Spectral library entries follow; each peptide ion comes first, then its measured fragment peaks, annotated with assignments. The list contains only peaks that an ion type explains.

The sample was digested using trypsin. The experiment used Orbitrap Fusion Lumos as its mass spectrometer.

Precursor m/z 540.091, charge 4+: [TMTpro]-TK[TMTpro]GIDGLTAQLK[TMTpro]
<pre>
200.1023 [5] internal-AQ,
226.1627 [2] y1(2+),
282.7051 [2] y2(2+),
301.1507 [1] internal-TAQ,
305.2132 [6] intact tag,
406.2612 [5] b1,
419.7847 [10] b2(2+),
448.2955 [23] b3(2+),
451.3189 [81] y1,
504.8375 [22] b4(2+),
562.3506 [45] b5(2+),
564.4027 [45] y2,
590.8612 [100] b6(2+),
647.4034 [46] b7(2+),
675.4337 [16] y3-NH3,
688.9216 [33] b8-H2O(2+),
692.4612 [10] y3,
697.9269 [23] b8(2+),
724.4393 [7] b9-H2O(2+),
733.4450 [10] b9(2+),
763.4919 [5] y4,
797.4761 [6] b10(2+),
847.5264 [1] y5-NH3,
864.5417 [1] y5
</pre>
Probability correct: 99%

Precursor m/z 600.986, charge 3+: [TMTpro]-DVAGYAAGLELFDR
<pre>
136.0753 [38] Imm-Y,
175.1186 [17] y1,
420.1832 [5] y3-NH3,
420.2405 [4] b1,
437.2115 [7] y3,
519.3094 [19] b2,
550.2977 [20] y4,
590.3461 [15] b3,
647.3665 [100] b4,
661.3273 [7] y5-H2O,
679.3392 [18] y5,
792.4202 [8] y6,
810.4294 [29] b5,
849.4432 [42] y7,
881.4686 [8] b6,
920.4777 [22] y8,
991.5215 [13] y9,
1009.5234 [6] b8
</pre>
Probability correct: 99%

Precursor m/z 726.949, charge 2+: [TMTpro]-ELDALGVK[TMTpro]
<pre>
305.2144 [27] intact tag,
434.2565 [40] b1,
451.3195 [100] y1,
547.3407 [20] b2,
550.3875 [14] y2,
607.4086 [61] y3,
662.3680 [68] b3,
720.4952 [27] y4,
733.4048 [36] b4,
791.5264 [32] y5,
818.4944 [16] a5,
846.4904 [44] b5,
906.5565 [14] y6,
1002.5790 [25] b7,
1019.6411 [21] y7
</pre>
Probability correct: 99%